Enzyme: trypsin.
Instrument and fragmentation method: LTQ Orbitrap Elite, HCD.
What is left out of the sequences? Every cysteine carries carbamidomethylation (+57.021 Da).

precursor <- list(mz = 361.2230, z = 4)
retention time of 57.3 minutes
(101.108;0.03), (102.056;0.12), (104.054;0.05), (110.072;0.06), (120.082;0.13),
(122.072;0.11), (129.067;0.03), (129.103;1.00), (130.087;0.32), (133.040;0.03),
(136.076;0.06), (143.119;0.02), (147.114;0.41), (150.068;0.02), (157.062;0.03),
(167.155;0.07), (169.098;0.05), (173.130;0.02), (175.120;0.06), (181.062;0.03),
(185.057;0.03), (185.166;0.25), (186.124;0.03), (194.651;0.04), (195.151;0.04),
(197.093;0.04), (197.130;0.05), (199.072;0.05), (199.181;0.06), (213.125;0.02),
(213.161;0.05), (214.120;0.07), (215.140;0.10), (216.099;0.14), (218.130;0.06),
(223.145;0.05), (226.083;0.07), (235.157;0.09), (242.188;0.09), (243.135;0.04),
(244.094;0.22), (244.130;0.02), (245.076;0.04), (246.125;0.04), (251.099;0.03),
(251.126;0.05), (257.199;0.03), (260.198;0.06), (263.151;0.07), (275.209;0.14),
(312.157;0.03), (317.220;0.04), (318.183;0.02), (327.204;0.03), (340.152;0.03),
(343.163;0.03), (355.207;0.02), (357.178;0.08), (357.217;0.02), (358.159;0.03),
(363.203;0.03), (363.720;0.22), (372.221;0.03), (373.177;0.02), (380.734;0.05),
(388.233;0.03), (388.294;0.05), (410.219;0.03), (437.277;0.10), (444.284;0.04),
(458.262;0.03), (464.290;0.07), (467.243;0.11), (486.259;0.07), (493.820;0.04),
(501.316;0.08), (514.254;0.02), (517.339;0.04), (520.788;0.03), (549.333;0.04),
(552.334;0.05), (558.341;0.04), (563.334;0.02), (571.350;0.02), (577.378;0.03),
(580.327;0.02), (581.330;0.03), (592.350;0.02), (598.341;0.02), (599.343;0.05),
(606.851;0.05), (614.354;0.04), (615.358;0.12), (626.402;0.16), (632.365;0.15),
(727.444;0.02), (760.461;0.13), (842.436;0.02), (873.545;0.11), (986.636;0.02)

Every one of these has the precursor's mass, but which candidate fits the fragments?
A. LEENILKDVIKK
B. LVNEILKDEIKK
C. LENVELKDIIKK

Answer: B

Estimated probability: 0.99
Peak assignments:
129.103	y1-18
147.114	y1
130.087	y1-17
185.166	a2
632.365	y5
275.209	y2
760.461	y6
102.056	imm. E
615.358	y10(2+)
873.545	y7
437.277	y7(2+)
357.178	internal NEI
486.259	internal LKDE
213.161	b2
388.294	y3
380.734	y6(2+)
606.851	y10-17(2+)
614.354	y5-18
195.151	b2-18
517.339	y4
493.820	y8(2+)
549.333	y9-18(2+)
194.651	y3(2+)
558.341	y9(2+)
327.204	b3
257.199	y2-18
101.108	imm. K
343.163	internal VNE
372.221	y6-17(2+)
986.636	y8
357.217	internal LKD
373.177	internal KDE